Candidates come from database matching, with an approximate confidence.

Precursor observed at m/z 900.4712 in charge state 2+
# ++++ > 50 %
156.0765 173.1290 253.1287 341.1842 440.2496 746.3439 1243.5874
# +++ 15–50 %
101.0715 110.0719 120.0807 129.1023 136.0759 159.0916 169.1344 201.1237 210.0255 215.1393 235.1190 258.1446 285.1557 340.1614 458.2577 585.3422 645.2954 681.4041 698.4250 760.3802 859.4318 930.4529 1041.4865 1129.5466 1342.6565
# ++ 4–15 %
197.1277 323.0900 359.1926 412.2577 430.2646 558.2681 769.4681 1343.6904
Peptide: SLTGVVNAQALTSAFSPH
Confidence in the match: confident, 98%
PTMs: none
Molecular formula: C79H126N22O26
Theoretical neutral mass: 1798.9214 Da
Error: +3.6 ppm
Intensity explained: 78%
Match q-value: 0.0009
Protein's organism: Homo sapiens
Termini: one end was not made by the enzyme
Assigned peaks: 101.0715 -> immonium Q, 110.0719 -> immonium H, 120.0807 -> immonium F, 156.0765 -> y1, 173.1290 -> a2, 197.1277 -> internal LT-18, 201.1237 -> b2, 215.1393 -> internal LT, 235.1190 -> y2-18, 253.1287 -> y2, 258.1446 -> internal TGV, 285.1557 -> internal VNA, 340.1614 -> y3, 341.1842 -> b4-18, 359.1926 -> b4, 430.2646 -> a5, 440.2496 -> b5-18, 458.2577 -> b5, 558.2681 -> y5, 645.2954 -> y6, 746.3439 -> y7, 859.4318 -> y8, 930.4529 -> y9, 1041.4865 -> y10-17, 1129.5466 -> y11, 1243.5874 -> y12, 1342.6565 -> y13

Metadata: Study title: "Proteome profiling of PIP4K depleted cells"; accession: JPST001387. Sample origin: Homo sapiens. Experimental condition: strain: U2OS; material: cells. Enzyme used for proteolysis: trypsin. Run on Q Exactive.